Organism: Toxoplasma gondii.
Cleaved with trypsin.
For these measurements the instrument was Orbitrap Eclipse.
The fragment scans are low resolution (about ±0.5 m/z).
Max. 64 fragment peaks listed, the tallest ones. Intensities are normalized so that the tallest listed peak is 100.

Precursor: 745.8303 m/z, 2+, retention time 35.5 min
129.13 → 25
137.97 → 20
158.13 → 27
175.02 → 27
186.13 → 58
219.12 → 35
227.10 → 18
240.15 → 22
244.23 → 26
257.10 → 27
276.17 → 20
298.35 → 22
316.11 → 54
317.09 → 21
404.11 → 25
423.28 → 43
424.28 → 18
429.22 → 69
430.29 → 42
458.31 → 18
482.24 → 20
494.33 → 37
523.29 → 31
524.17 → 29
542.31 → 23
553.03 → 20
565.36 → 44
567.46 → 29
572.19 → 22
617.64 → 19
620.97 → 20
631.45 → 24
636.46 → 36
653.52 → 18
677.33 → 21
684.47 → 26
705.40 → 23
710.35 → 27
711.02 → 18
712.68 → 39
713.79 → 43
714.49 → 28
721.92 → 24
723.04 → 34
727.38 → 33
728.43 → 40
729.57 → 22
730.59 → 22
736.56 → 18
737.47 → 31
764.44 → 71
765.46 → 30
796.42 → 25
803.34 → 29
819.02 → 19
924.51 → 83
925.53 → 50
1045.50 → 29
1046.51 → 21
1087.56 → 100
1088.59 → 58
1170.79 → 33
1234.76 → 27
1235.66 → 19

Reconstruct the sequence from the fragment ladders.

A neutral mass of 1489.646 Da follows from the precursor at m/z 745.8303 with charge 2+.

y ladder from the C-terminus, baseline water + proton = 19.018:
y2 276.17: +257.15 = possibly A + W, or C(+57.02) + P, or E + K/Q, or R + T
y3 423.28: +147.11 = F
y4 494.33: +71.05 = A
y5 565.36: +71.03 = A
y6 636.46: +71.10 = A
y7 764.44: +127.98 = K/Q
y8 924.51: +160.07 = C(+57.02)
y9 1087.56: +163.05 = Y
From the last y ion to the intact peptide (MH+): 403.09 = a gap of unknown composition

The b ladder begins at 1.007 (a proton) and is read from the N-terminus:
b2 186.13: +185.12 = possibly A + N, or G + K/Q
b3 257.10: +70.97 = A
b4 404.11: +147.01 = perhaps F, or M(+15.99)
b6 727.38: +323.27 = possibly C(+57.02) + Y, or H + W

Sequence with mass gaps: [gap 185.12]A[gap 147.01]YC[Carbamidomethyl](K/Q)AAAF[gap 257.15].

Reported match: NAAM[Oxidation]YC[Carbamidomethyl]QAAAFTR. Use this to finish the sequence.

185.12: NA, 185.080 by calculation
147.01: M[Oxidation], 147.035 by calculation
257.15: TR, 257.149 by calculation
Peptide mass: 1489.644 Da (calculated).

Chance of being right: 99%
Peak labels:
158.13 a2 or y1-NH3
186.13 b2
240.15 b3-NH3
257.10 b3
276.17 y2
404.11 b4
423.28 y3
494.33 y4
565.36 y5
636.46 y6
653.52 y11++
710.35 b6-NH3
727.38 b6
764.44 y7
765.46 y7 13C
924.51 y8
925.53 y8 13C
1087.56 y9
1088.59 y9 13C